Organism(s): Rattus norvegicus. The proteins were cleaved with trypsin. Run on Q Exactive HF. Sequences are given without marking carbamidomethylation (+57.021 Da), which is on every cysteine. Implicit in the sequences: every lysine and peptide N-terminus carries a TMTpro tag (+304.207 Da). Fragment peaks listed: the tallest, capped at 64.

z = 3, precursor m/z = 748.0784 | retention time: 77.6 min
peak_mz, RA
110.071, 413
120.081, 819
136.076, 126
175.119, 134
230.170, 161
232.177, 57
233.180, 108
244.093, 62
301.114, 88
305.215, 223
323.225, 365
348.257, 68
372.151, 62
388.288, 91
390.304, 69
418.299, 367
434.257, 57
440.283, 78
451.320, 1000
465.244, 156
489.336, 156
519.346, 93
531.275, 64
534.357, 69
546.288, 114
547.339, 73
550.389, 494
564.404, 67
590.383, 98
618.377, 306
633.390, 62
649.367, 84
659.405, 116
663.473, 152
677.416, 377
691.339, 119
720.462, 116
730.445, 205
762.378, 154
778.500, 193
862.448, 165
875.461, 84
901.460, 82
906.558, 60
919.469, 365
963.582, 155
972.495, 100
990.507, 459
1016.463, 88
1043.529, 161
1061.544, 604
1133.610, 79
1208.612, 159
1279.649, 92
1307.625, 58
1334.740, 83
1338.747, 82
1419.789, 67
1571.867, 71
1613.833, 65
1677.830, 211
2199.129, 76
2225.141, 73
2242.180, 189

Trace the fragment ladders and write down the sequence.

At charge 3+, a precursor m/z of 748.0784 gives a neutral mass of 2241.213 Da.

For the y series, read from the C-terminus and start from water plus a proton (19.018):
y1 451.320: +432.302 = K(+304.21)
y2 550.389: +99.069 = V
y3 663.473: +113.084 = L/I
y4 778.500: +115.027 = D
y ion 906.558: +128.058 = possibly Q, or A + G (order not shown)
y ion 963.582: +57.024 = G
Between the last y ion and the whole peptide (MH+): 1278.64 = an unresolved gap

Start at 1.007 (a proton) and follow the b series from the N-terminus:
b1 418.299: +417.292 = L/I with the terminal +304.21
b2 489.336: +71.037 = A
b3 618.377: +129.041 = E
b5 862.448: +244.071 = possibly D + E, or M(+15.99) + P (order not shown)
b6 919.469: +57.021 = G
b7 990.507: +71.038 = A
b8 1061.544: +71.037 = A
b9 1208.612: +147.068 = F
b10 1279.649: +71.037 = A

From these steps alone: LAE[244.071]GAAFAG[128.058]DLVK. Leu and Ile weigh the same, so both are written L.

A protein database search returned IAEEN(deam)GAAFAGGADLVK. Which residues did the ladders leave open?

The gap of 244.071 is EN(deam), calculated 244.070.
The gap of 128.058 is GA, calculated 128.059.
The peptide's calculated mass is 2241.214 Da.

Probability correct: 0.98
Explained peaks: 451.32 is y1, 550.39 is y2, 663.47 is y3, 778.50 is y4, 906.56 is y6, 963.58 is y7, 418.30 is b1, 489.34 is b2, 618.38 is b3, 862.45 is b5, 919.47 is b6, 990.51 is b7, 1061.54 is b8, 1208.61 is b9, 1279.65 is b10, 901.46 is b6-H2O, 972.50 is b7-H2O, 1043.53 is b8-H2O, 390.30 is a1, 590.38 is a3, 244.09 is internal N(deam)GA, 301.11 is internal GGAD, 120.08 is immonium F, 305.22 is intact tag